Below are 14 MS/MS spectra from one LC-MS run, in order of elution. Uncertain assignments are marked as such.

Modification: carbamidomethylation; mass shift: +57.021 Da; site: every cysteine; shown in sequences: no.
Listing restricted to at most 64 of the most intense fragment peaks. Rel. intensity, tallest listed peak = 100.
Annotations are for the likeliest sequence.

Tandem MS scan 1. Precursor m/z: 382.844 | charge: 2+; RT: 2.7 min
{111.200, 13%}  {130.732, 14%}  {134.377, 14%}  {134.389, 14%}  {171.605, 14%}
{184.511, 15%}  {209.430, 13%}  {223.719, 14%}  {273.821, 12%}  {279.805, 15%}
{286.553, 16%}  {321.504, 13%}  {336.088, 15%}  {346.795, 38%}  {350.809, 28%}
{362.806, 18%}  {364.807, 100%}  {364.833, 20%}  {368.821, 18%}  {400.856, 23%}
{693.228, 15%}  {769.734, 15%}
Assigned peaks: none
Peptide: none found
Precursor neutral mass: 763.673 Da

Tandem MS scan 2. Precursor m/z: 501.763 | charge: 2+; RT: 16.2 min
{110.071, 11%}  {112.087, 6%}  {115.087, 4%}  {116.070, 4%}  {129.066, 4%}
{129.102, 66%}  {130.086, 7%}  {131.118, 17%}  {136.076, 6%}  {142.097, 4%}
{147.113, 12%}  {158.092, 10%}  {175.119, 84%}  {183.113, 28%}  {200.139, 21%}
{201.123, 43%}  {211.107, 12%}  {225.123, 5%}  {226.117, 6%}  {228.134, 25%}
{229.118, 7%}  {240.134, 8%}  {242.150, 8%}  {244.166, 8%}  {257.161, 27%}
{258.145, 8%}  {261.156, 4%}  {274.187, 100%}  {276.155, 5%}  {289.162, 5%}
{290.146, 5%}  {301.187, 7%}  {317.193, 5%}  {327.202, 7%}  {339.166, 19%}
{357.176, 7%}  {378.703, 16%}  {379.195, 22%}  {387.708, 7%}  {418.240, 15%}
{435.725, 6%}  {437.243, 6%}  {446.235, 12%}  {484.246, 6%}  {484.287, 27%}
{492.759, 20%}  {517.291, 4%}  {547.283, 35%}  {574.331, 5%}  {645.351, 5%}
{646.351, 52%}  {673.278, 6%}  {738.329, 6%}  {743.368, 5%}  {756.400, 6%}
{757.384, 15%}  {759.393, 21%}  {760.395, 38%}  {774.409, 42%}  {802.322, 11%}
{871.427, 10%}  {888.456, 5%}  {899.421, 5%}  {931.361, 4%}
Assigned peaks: 175.119 (y1); 290.146 (y2); 418.240 (y3); 547.283 (y4); 646.351 (y5); 774.409 (y6); 387.708 (y6²⁺); 437.243 (y7²⁺); 229.118 (b2); 357.176 (b3); 158.092 (y1-NH3); 756.400 (y6-H2O); 757.384 (y6-NH3); 378.703 (y6-H2O²⁺); 379.195 (y6-NH3²⁺); 211.107 (b2-H2O); 339.166 (b3-H2O); 201.123 (a2); 492.759 (precursor-H2O²⁺); 200.139 (int VQ-CO); 228.134 (int VQ); 240.134 (int EK-H2O); 258.145 (int EK); 327.202 (int VQV); 112.087 (imm R-NH3)
Peptide: EVQVEKDR
Match probability: 99%
Mods: none
Formula: C41H71N13O16
Precursor neutral mass: 1001.511 Da
Stretches of unproven order: none

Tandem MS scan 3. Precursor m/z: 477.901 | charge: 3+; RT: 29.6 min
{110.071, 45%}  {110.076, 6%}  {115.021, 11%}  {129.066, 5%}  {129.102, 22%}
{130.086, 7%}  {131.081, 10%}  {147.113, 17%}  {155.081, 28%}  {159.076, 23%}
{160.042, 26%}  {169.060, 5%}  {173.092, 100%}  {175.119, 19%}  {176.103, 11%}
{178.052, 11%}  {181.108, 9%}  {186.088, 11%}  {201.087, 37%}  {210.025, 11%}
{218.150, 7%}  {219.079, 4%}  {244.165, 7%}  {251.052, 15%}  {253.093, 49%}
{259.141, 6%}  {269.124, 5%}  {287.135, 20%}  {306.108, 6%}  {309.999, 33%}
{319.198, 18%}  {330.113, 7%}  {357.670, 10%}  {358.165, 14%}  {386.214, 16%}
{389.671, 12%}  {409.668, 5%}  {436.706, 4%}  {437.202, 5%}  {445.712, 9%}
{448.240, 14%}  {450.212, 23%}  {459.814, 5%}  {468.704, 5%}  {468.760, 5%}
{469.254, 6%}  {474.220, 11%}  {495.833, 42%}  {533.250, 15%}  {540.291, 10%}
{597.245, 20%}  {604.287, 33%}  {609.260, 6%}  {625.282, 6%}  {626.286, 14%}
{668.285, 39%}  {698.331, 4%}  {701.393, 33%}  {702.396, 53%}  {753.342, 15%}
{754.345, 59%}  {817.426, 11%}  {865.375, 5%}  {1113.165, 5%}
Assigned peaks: none
Peptide: no peptide assigned
Precursor neutral mass: 1430.681 Da

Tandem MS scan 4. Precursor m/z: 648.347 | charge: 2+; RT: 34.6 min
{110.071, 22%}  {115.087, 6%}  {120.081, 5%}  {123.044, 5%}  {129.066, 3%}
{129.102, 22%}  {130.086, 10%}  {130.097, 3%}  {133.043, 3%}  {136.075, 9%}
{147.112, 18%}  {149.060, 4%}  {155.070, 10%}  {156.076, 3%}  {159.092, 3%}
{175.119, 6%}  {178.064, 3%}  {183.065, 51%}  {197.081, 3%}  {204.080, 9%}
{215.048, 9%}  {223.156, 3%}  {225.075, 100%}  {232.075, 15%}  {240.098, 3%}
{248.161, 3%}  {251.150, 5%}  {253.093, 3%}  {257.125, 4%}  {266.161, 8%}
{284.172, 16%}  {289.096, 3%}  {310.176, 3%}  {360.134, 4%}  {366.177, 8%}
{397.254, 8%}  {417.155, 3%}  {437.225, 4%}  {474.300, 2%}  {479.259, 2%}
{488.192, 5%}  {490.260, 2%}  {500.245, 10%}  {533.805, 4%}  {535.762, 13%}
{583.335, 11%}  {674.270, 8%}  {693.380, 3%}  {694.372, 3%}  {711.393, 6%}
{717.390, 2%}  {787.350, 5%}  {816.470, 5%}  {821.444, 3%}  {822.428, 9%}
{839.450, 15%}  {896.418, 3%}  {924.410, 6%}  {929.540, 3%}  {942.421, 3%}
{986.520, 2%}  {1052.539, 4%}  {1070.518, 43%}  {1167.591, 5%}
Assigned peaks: 147.112 (y1); 310.176 (y2); 1167.591 (y11); 986.520 (b10); 129.102 (y1-H2O); 130.086 (y1-NH3); 136.075 (imm Y)
Peptide: KDAAESTLVAYK
Match probability: 35%
Precursor neutral mass: 1294.679 Da
Another precursor seems to contribute: LDHLVNNAGITK, 2+, precursor 647.86. Ions: 248.161 (y2); 366.177 (b3); 479.259 (b4); 717.390 (y7); 929.540 (y9)

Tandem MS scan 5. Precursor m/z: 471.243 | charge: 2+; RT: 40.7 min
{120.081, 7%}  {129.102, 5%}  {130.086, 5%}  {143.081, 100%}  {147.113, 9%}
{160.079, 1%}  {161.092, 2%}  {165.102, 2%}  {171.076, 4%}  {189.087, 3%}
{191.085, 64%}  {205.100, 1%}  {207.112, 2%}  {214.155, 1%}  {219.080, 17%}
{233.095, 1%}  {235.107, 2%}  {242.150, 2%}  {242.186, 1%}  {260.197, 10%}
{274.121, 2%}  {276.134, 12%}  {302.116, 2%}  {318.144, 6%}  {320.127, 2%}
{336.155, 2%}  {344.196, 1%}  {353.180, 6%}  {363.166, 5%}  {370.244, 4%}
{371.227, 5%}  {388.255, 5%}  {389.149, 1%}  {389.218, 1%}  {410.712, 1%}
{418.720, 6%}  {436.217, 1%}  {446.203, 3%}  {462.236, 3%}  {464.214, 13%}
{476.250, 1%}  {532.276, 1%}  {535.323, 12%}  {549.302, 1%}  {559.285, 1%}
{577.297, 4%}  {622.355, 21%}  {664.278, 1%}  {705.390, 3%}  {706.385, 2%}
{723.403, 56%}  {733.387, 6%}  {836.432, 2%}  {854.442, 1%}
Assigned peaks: 147.113 (y1); 260.197 (y2); 388.255 (y3); 535.323 (y4); 622.355 (y5); 723.403 (y6); 854.442 (y7); 219.080 (b2); 320.127 (b3); 129.102 (y1-H2O); 130.086 (y1-NH3); 242.186 (y2-H2O); 370.244 (y3-H2O); 371.227 (y3-NH3); 705.390 (y6-H2O); 836.432 (y7-H2O); 418.720 (y7-H2O²⁺); 302.116 (b3-H2O); 389.149 (b4-H2O); 664.278 (b6-H2O); 191.085 (a2); 462.236 (precursor-H2O²⁺); 161.092 (int TS-CO); 171.076 (int TS-H2O); 189.087 (int TS); 205.100 (int MT-CO); 207.112 (int SF-CO); 214.155 (int QI-CO); 233.095 (int MT); 235.107 (int SF); 242.150 (int QI); 276.134 (int FQ); 318.144 (int TSF-H2O); 336.155 (int TSF); 363.166 (int SFQ); 389.218 (int FQI); 464.214 (int TSFQ); 476.250 (int SFQI); 120.081 (imm F)
Peptide: SMTSFQIK
Match probability: 99%
Mods: none
Formula: C41H68N10O13S
Precursor neutral mass: 940.471 Da
Stretches of unproven order: none

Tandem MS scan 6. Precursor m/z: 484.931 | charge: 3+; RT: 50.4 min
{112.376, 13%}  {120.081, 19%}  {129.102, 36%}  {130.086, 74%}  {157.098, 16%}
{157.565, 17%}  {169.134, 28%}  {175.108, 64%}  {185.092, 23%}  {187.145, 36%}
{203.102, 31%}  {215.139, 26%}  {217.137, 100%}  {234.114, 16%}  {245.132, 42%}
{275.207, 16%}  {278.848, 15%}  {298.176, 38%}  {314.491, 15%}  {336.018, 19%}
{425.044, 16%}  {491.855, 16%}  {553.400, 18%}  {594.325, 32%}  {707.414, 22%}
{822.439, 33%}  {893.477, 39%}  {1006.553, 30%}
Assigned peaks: 275.207 (y2); 594.325 (y5); 707.414 (y6); 822.439 (y7); 893.477 (y8); 1006.553 (y9); 203.102 (b2); 129.102 (y1-H2O); 130.086 (y1-NH3); 185.092 (b2-H2O); 298.176 (b3-H2O); 175.108 (a2); 187.145 (int TI-CO); 215.139 (int TI); 217.137 (int IM-CO); 245.132 (int IM); 120.081 (imm F)
Peptide: TTIMLADLGDFKK
Match probability: 99%
Mods: none
Formula: C65H109N15O20S
Precursor neutral mass: 1451.771 Da
Stretches of unproven order: I3-M4, G9-F11

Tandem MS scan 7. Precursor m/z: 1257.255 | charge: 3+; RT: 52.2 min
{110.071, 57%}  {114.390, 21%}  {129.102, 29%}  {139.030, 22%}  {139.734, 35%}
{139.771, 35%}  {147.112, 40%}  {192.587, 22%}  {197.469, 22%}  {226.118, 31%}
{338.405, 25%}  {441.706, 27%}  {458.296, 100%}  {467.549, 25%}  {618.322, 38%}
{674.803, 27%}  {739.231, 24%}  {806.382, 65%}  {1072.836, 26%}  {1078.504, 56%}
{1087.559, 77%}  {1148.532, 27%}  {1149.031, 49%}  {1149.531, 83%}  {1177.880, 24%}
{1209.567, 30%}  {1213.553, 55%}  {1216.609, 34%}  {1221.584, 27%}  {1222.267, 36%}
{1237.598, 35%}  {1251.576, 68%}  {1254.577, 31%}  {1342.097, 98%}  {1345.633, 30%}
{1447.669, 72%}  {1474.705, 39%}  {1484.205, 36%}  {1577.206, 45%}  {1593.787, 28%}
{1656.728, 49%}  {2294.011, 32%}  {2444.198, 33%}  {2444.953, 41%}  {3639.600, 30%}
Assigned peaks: none
Peptide: no peptide assigned
Precursor neutral mass: 3768.743 Da

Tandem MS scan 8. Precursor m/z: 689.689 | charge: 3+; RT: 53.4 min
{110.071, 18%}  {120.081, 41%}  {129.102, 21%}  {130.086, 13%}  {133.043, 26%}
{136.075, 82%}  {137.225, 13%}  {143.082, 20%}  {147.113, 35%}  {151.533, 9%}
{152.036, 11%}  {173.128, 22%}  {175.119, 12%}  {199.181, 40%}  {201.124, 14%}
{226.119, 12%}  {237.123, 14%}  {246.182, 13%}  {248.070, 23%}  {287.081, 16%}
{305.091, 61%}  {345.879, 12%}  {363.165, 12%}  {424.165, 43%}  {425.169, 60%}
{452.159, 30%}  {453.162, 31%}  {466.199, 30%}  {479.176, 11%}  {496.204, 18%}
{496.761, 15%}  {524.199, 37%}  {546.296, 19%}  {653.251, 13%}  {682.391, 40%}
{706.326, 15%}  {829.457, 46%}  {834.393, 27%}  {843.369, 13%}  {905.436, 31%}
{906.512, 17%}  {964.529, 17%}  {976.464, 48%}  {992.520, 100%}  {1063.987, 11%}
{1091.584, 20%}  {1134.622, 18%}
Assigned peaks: 147.113 (y1); 246.182 (y2); 706.326 (y5); 834.393 (y6); 905.436 (y7); 976.464 (y8); 201.124 (b2); 682.391 (b6); 829.457 (b7); 992.520 (b8); 496.761 (b8²⁺); 1091.584 (b9); 546.296 (b9²⁺); 129.102 (y1-H2O); 130.086 (y1-NH3); 173.128 (a2); 964.529 (a8); 143.082 (int AA); 120.081 (imm F); 133.043 (imm C(cam)); 136.075 (imm Y)
Peptide: SILRPDFYVAAQNCWVK
Match probability: 99%
Mods: only the fixed ones
Formula: C95H143N25O25S
Precursor neutral mass: 2066.045 Da
Stretches of unproven order: S1-I2, L3-D6, N13-W15

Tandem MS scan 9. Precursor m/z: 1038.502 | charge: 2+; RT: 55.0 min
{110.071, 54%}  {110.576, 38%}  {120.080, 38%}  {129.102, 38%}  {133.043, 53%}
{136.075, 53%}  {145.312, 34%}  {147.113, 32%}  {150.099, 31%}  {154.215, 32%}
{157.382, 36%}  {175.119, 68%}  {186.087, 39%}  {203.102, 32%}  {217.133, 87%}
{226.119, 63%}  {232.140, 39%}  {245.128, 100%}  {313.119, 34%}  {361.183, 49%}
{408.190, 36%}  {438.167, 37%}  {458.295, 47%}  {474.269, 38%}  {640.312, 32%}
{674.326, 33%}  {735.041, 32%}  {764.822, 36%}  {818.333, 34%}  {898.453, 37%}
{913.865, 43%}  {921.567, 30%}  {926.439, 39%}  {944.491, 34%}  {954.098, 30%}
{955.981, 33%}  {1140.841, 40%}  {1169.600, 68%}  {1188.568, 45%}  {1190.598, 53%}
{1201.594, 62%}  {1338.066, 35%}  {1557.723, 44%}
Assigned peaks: none
Peptide: unidentified
Precursor neutral mass: 2074.989 Da

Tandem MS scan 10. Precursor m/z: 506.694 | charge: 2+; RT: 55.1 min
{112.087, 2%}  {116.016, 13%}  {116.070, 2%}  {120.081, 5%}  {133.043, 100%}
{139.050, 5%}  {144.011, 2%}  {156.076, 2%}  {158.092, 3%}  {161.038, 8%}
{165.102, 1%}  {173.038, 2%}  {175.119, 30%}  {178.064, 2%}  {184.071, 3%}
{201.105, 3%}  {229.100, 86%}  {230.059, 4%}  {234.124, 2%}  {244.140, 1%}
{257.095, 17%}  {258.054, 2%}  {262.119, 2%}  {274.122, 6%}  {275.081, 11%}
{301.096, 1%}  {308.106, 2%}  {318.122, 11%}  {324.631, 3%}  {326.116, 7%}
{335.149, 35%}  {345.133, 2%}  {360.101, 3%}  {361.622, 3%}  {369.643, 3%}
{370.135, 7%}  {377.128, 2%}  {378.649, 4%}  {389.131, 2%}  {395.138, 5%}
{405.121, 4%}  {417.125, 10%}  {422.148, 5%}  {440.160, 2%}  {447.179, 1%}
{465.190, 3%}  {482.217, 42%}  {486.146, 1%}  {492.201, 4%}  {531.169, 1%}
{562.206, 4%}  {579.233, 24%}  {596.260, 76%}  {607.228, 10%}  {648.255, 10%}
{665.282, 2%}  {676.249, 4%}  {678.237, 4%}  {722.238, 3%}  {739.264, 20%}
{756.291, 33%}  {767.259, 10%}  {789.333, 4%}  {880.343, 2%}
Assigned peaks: none
Peptide: unassigned
Precursor neutral mass: 1011.373 Da

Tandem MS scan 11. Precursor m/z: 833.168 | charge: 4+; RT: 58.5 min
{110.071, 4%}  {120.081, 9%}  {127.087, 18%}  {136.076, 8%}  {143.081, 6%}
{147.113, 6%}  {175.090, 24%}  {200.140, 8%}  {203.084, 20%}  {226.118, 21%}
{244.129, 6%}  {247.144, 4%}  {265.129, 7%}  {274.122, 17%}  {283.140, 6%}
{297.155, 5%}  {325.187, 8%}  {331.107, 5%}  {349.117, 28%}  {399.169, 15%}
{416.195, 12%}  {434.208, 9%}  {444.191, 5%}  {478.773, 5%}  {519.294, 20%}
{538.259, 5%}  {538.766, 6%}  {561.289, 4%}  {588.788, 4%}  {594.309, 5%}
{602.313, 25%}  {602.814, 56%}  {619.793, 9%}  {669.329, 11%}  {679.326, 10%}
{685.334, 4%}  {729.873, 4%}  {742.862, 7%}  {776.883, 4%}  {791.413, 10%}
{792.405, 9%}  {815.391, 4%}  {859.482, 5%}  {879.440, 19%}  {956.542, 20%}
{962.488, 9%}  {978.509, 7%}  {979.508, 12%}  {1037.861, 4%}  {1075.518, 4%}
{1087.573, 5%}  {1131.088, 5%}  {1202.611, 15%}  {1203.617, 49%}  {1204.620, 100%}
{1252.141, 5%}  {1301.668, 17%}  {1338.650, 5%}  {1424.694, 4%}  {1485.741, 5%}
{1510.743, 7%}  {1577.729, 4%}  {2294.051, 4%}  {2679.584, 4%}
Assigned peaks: 147.113 (y1); 561.289 (y5); 859.482 (y8); 956.542 (y9); 478.773 (y9²⁺); 1087.573 (y10); 1202.611 (y11); 1301.668 (y12); 203.084 (b2); 274.122 (b3); 175.090 (a2); 226.118 (int AAT-H2O); 244.129 (int AAT); 110.071 (imm H); 120.081 (imm F); 136.076 (imm Y)
Peptide: AMAATPADVIEHQNAYVFVVDMPGIKGDEIK
Match probability: 90%
Mods: none
Formula: C148H233N37O46S2
Precursor neutral mass: 3328.643 Da
Stretches of unproven order: A1-M2, A4-V19, G24-K26, G27-I30

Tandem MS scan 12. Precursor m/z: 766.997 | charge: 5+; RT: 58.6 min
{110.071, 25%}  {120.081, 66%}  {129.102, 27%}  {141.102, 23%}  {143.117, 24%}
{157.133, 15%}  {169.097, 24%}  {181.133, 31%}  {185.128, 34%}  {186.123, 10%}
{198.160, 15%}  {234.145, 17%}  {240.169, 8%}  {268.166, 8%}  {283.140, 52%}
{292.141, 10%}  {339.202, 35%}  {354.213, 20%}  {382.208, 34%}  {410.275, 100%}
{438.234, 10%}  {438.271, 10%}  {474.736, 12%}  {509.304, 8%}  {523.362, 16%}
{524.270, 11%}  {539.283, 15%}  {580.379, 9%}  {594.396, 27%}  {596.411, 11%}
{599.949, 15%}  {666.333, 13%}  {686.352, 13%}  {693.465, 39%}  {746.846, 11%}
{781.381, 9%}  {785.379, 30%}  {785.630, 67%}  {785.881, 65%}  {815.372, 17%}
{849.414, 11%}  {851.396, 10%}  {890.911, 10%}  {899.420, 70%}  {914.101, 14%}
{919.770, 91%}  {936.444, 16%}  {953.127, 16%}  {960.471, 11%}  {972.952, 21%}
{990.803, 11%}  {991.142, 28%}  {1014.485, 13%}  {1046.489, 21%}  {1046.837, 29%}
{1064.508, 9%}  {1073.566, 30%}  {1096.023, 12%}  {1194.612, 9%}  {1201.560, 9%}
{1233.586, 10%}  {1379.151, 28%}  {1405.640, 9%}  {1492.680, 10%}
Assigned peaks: none
Peptide: none found
Precursor neutral mass: 3829.949 Da

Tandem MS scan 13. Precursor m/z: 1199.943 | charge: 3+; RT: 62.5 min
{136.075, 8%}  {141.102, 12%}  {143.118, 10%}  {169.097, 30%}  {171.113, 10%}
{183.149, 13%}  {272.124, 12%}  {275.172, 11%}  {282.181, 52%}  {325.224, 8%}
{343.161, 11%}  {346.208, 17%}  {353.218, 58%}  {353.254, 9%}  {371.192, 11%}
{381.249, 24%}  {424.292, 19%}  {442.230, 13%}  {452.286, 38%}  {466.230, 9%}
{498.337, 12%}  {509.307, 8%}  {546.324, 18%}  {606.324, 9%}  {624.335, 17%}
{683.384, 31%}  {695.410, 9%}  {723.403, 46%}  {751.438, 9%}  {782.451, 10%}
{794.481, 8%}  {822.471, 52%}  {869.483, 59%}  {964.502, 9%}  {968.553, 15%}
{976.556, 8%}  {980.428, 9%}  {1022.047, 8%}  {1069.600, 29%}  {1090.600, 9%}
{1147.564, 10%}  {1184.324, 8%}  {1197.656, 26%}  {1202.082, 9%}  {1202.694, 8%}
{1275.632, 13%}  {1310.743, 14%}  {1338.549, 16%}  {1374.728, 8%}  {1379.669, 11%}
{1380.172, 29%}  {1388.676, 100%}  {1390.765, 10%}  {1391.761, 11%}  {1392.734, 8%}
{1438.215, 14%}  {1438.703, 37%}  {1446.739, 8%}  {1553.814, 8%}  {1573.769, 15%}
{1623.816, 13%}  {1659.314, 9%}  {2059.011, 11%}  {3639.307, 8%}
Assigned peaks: 275.172 (y3); 346.208 (y4); 546.324 (y6); 683.384 (y7); 782.451 (y8); 869.483 (y9); 968.553 (y10); 1275.632 (y24²⁺); 1438.215 (y27²⁺); 169.097 (b2); 282.181 (b3); 353.218 (b4); 452.286 (b5); 509.307 (b6); 624.335 (b7); 723.403 (b8); 606.324 (b7-H2O); 141.102 (a2); 325.224 (a4); 424.292 (a5); 695.410 (a8); 143.118 (int AV-CO); 171.113 (int AV); 272.124 (int VGD); 343.161 (int AVGD); 371.192 (int VGDV); 381.249 (int PIAV); 136.075 (imm Y)
Peptide: APIAVGDVLPDGTLSYFDADDKLQQVSVHSLAAGK
Match probability: 90%
Mods: none
Formula: C160H253N41O53
Precursor neutral mass: 3596.807 Da
Stretches of unproven order: A1-P2, L9-D11, G12-Q25, S30-L31, A33-K35

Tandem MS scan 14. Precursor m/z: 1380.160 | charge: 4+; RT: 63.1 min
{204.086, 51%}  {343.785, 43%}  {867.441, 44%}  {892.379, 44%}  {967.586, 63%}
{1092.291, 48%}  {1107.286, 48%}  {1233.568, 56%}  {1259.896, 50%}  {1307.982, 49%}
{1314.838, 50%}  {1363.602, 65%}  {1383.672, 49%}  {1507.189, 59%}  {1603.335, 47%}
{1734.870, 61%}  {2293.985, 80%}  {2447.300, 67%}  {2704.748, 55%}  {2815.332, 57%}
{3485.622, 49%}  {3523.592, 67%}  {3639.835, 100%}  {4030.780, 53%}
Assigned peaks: none
Peptide: unassigned
Precursor neutral mass: 5516.611 Da

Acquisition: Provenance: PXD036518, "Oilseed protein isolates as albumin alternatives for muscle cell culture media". Conditions of this sample: organism: Brassica napus; material: rapeseed protein isolate; extract: alkaline extraction, acid precipitation, soluble at pH 7.2, ultrafiltration 3 kDa. enzyme=trypsin. Peptides were fragmented with HCD and the spectra were recorded on Orbitrap Exploris 480.